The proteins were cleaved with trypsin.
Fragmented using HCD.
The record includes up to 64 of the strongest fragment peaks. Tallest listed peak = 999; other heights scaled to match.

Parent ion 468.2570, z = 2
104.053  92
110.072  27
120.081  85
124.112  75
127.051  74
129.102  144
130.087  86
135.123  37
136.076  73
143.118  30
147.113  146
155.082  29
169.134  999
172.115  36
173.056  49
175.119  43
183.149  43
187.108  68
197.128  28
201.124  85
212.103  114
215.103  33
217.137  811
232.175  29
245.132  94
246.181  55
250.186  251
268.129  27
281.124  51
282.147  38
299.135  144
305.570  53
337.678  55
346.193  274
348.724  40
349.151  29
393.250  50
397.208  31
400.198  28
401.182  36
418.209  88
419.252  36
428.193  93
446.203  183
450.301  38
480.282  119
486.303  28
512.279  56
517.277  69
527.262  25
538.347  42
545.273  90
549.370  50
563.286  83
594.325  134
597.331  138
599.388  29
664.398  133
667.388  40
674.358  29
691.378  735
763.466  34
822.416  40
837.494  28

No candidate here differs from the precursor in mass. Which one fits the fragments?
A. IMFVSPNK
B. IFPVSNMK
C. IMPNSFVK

C, i.e. IMPNSFVK. Match counts for b and y ions: 5 for A, 2 for B and 9 for C.

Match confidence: 99%
What each peak is:
a2: 217.137
y6: 691.378
y6 2+: 346.193
internal PNSF: 446.203
y1: 147.113
y1-H2O: 129.102
internal PNS: 299.135
y5: 594.325
y4: 480.282
internal PN: 212.103
b2: 245.132
imm. M: 104.053
internal PNSFV: 545.273
y1-NH3: 130.087
imm. F: 120.081
y2: 246.181
y6-NH3 2+: 337.678
internal PNS-H2O: 281.124
y3: 393.250
y7: 822.416
internal NSF: 349.151